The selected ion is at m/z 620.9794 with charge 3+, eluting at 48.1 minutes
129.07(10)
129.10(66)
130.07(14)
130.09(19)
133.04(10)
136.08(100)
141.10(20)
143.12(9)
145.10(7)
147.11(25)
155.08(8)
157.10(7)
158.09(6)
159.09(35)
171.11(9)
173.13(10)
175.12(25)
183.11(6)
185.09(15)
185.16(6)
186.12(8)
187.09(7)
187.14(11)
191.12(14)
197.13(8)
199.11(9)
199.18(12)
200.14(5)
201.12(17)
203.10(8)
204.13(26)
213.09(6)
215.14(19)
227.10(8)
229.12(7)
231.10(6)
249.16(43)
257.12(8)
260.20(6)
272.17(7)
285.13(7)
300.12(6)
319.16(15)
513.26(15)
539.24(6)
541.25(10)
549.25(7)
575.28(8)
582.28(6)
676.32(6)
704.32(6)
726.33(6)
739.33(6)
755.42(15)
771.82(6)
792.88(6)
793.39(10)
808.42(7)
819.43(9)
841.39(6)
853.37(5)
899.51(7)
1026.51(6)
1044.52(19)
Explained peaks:
y1 +K	147.11
y2 +G	204.13
y3 +N[Deamidated]	319.16
y5 +TE	549.25
y10	1044.52
y15(2+)	792.88
y1-H2O	129.10
y1-NH3	130.09
y2-H2O	186.12
y10-H2O	1026.51
a2	249.16
immonium Y	136.08
y15(2+)+i	793.39
Sequence: LYGAQFHPEVGLTEN[Deamidated]GK
Confidence in the match: strong
PTMs: deamidation on N15
Monoisotopic mass: 1859.9054 Da
Matched intensity: 42%
Bonds covered: 6 of 16
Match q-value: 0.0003
Protein: GMP synthase [glutamine-hydrolyzing] (GMPS, P49915)
Residues: 184-200
Precursor neutral mass: 1859.916 Da

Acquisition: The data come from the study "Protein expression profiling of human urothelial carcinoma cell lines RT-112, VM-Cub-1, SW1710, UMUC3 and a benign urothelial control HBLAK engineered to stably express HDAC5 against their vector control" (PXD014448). Sample source (organism): Homo sapiens. The sample: strain: UM-UC-3; material: cultured cells; genotype: empty vector control; health: urothelial carcinoma; medium: DMEM GlutaMAX with 10% fetal calf serum. The enzyme used for digestion was trypsin. Mass spectrometer Q Exactive, fragmentation HCD.